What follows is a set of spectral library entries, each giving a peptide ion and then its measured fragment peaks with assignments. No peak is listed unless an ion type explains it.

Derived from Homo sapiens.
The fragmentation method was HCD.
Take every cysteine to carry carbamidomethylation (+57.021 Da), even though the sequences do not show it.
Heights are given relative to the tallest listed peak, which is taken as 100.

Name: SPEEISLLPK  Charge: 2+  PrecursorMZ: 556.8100
129.102 20 y1-H2O
130.086 7 y1-NH3
147.112 17 y1
157.097 46 a2
185.091 34 b2
199.107 7 internal PE-CO
226.154 17 y2-H2O
227.102 16 internal PE
244.165 100 y2
259.092 6 internal EE
296.123 8 b3-H2O
314.133 19 b3
356.144 17 internal PEE
357.248 15 y3
443.176 20 b4
469.230 9 internal PEEI
513.297 54 y9^2
625.281 6 b6-H2O
670.449 21 y6
799.491 30 y7
928.531 36 y8
ID confidence: 99%

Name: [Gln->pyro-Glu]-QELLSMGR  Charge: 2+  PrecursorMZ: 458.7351
173.129 2 internal LS-CO
175.120 6 y1
201.125 2 internal LS
215.115 5 y2-NH3
232.142 12 y2
241.084 4 b2
282.154 2 y5^2
326.174 6 a3
354.170 14 b3
363.183 18 y3
450.216 100 y4
545.291 4 y5-H2O
563.305 30 y5
676.386 7 y6
ID confidence: 99%

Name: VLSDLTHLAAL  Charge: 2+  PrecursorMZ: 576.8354
110.072 5 H immonium
132.102 12 y1
185.165 100 a2
201.124 3 internal LS
203.139 16 y2
213.160 37 b2
251.151 5 internal HL
300.192 3 b3
352.197 5 internal LTH
466.764 3 b9-H2O^2
524.319 9 y5
607.360 3 y6-H2O
625.372 5 y6
748.393 3 b7-H2O
766.408 5 b7
853.478 6 y8
879.491 5 b8
922.501 9 y9-H2O
940.511 39 y9
950.529 10 b9
1021.570 6 b10
1053.593 6 y10
ID confidence: 99%